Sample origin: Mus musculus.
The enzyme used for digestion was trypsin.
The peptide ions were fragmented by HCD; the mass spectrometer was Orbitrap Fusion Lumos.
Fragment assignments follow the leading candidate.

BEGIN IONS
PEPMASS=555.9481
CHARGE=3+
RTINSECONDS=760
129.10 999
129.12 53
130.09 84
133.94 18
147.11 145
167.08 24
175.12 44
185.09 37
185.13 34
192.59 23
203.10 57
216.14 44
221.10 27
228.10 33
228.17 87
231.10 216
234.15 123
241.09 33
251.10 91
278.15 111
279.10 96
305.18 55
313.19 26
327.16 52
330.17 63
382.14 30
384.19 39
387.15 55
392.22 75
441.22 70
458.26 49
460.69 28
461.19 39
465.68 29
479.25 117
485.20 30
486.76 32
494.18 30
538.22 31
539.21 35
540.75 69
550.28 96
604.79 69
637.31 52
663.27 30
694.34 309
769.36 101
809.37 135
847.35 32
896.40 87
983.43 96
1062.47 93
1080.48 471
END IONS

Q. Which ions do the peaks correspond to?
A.
ion	m/z
y1	147.11
y2	234.15
y3	305.18
y4	392.22
y5	479.25
y6	550.28
y7	637.31
y8	694.34
y9	809.37
y10	896.40
y11	983.43
y12	1080.48
y12^2	540.75
y13^2	604.79
y16^2	769.36
b4	458.26
b9^2	486.76
y1-18	129.10
y1-17	130.09
y12-18	1062.47
int(PS-18)	167.08
int(PS)	185.09
int(TE-28)	203.10
int(VK)	228.17
int(TE)	231.10
int(TEV)	330.17
int(PSSN[Deamidated])	387.15

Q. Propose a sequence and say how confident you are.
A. KTEVKPSSN[Deamidated]GSASSASK
ID confidence: 0.99

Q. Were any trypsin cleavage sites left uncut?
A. Missed cleavage count: 1; located after K1.